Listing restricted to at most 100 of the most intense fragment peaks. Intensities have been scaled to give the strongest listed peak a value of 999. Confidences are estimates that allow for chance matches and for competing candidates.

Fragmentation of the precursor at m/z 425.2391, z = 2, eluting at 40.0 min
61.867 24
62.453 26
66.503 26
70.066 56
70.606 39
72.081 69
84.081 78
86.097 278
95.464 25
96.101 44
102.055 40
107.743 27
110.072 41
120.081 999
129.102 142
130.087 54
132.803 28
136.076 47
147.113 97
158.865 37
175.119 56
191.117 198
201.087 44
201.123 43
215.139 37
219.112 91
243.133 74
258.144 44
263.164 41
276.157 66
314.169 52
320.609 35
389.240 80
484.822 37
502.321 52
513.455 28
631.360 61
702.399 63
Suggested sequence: FAELLEK
Est. probability: 0.99
PTMs: none | Precursor mass error: -0.8 ppm | Share of listed intensity explained: 78% | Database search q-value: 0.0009 | Species: Aspergillus brasiliensis | Measured neutral mass: 848.464 Da | Order taken from the database: none
Peak identities: 84.081 [immonium K-NH3], 86.097 [immonium L/I], 102.055 [immonium E], 120.081 [immonium F], 129.102 [y1-H2O], 130.087 [y1-NH3], 147.113 [y1], 191.117 [a2], 201.087 [int AE], 215.139 [int EL-CO], 219.112 [b2], 243.133 [int EL], 258.144 [y2-H2O], 276.157 [y2], 314.169 [int AEL], 389.240 [y3], 502.321 [y4], 631.360 [y5], 702.399 [y6]

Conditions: Source species: Aspergillus brasiliensis CBS 101740. Conditions of this sample: strain: CBS 101740; material: conidia; treatment: untreated control; dose: 0 J/cm2. Protease: trypsin. Tandem mass spectra were obtained on Q Exactive HF.